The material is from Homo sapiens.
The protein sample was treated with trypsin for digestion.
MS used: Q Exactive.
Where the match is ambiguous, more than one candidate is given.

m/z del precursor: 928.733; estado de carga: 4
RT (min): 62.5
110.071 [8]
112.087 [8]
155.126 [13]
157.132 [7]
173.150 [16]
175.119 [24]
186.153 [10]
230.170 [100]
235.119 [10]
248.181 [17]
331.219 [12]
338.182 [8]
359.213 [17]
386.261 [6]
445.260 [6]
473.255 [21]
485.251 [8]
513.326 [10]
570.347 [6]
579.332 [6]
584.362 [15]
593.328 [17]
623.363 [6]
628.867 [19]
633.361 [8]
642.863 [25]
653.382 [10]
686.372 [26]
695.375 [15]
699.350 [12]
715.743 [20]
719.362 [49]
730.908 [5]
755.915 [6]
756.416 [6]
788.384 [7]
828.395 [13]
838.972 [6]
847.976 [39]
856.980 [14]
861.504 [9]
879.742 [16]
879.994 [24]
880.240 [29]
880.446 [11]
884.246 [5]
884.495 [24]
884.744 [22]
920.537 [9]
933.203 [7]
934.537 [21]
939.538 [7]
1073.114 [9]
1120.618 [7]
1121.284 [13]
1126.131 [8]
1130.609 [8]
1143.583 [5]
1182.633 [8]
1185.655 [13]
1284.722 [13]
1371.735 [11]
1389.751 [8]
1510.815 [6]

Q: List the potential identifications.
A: (tmt)-ENPEEK(tmt)VPEK(tmt)PPT(ph)PK(tmt)ES(ph)PHFYR [confident, 99%]

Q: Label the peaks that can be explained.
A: {"110.071": "Imm-H", "112.087": "Imm-R-NH3", "175.119": "y1+", "230.170": "cleaved tag", "331.219": "a1+", "338.182": "y2+", "359.213": "b1+", "445.260": "a2+", "473.255": "b2+", "485.251": "y3+", "584.362": "int PEK(tmt)", "593.328": "b6++", "623.363": "b10+++", "642.863": "b7++", "686.372": "y9-H3PO4++", "699.350": "b4+", "719.362": "y5+", "755.915": "b9++", "756.416": "b9++ isotope", "788.384": "y6-H3PO4+", "828.395": "b5+", "934.537": "b10++", "1073.114": "b13-H3PO4++", "1185.655": "b6+", "1284.722": "b7+", "1371.735": "y9-H3PO4+", "1510.815": "b9+"}

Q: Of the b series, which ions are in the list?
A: b1, b2, b4, b5, b6, b7, b9 and b10.

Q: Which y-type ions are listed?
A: y1, y2, y3 and y5.